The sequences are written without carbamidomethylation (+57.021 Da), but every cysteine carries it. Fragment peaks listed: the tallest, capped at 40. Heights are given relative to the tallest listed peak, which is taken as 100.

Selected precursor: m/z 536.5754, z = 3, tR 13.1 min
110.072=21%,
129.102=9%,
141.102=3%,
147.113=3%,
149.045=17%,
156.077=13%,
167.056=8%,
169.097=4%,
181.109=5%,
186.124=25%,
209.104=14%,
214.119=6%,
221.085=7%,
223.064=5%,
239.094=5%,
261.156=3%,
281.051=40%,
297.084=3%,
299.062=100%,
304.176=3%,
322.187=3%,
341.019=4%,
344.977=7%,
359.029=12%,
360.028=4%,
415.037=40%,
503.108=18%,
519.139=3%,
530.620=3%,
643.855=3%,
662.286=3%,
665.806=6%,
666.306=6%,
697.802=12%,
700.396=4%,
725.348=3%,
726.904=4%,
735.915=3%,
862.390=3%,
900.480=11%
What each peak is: imm H = 110.07, y1-H2O = 129.10, y1 = 147.11, a2 = 186.12, b2 = 214.12, y2 = 261.16, y12²⁺ = 662.29, y13-CH4SO²⁺ = 665.81, y13-CH4SO²⁺+i = 666.31, y13²⁺ = 697.80, y6 = 725.35
Interpretation: NVAGM(+15.99)EGAHSTEFNK
Assignment confidence: probable
Calculated mass: 1606.7046 Da | Precursor mass error: -0.1 ppm | Intensity explained: 22% | Cleavages seen: 5 of 14 | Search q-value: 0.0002 | Protein's organism: Vibrio cholerae | Precursor neutral mass: 1606.704 Da | Order not shown by the fragments: N1-V2, G4-H9, S10-F13

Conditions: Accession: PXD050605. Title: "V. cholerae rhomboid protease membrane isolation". Sample from Vibrio cholerae O1 biovar El Tor str. N16961. The sample: strain: N16961; material: membrane fraction; fraction: gel band 10. Cleavage enzyme: trypsin. Spectrometer: Orbitrap Fusion Lumos.